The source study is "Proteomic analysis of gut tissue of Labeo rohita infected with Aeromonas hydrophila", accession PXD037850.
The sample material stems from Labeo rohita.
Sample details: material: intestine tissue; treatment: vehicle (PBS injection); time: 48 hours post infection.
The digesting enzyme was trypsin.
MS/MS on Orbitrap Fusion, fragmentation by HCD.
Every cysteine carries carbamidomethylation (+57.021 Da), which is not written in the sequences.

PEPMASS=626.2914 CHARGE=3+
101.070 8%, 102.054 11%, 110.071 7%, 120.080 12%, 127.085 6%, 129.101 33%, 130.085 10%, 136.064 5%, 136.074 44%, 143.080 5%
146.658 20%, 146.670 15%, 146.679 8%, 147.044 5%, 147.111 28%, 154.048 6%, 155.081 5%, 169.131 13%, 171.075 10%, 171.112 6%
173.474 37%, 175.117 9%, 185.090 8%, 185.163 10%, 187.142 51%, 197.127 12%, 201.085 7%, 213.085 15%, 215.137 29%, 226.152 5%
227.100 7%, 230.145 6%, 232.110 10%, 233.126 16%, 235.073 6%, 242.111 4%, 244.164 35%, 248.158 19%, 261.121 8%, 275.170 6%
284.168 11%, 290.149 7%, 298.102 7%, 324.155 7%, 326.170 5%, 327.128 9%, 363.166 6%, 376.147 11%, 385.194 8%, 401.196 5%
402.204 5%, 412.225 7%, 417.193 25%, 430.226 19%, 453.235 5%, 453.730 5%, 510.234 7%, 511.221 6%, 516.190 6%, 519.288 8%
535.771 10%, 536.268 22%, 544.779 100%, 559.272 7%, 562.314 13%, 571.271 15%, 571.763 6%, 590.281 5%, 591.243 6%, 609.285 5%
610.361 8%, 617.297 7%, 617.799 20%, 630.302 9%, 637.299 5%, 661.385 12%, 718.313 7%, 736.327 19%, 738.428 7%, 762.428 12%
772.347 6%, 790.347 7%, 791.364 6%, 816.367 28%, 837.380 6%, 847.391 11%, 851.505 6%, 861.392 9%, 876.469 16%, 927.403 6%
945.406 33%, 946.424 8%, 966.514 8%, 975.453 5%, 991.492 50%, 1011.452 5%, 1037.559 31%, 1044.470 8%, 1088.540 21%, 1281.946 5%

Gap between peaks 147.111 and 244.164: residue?
It works out to 97.053, which fits proline (P) (residue mass 97.053).

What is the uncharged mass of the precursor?
That works out to 1875.852 Da: (m/z − 1.00728) × 3.

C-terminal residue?
Lysine (K)

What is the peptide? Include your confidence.
SM[+15.9949]KFPEPVEGEAEGEPK
Certainty: 0.99

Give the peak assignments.
102.054 imm. E; 120.080 imm. F; 129.101 y1-H2O+; 130.085 y1-NH3+; 147.111 y1+; 171.075 b2-CH4SO+; 226.152 y2-H2O+; 235.073 b2+; 244.164 y2+; 324.155 int PEP; 326.170 int EPV; 363.166 b3+; 417.193 b7++; 430.226 y4+; 510.234 b4+; 559.272 y5+; 571.271 y11++; 609.285 int PEPVEG; 630.302 y6+; 718.313 b6-H2O+; 736.327 b6+; 816.367 y8+; 927.403 y9-H2O+; 945.406 y9+; 1044.470 y10+
Probably mixed in: YPDNTVNSLTK, charge 2, m/z 626.32; its peaks: 248.158 y2+; 261.121 b2+; 376.147 b3+; 562.314 y5+; 661.385 y6+; 762.428 y7+; 876.469 y8+; 991.492 y9+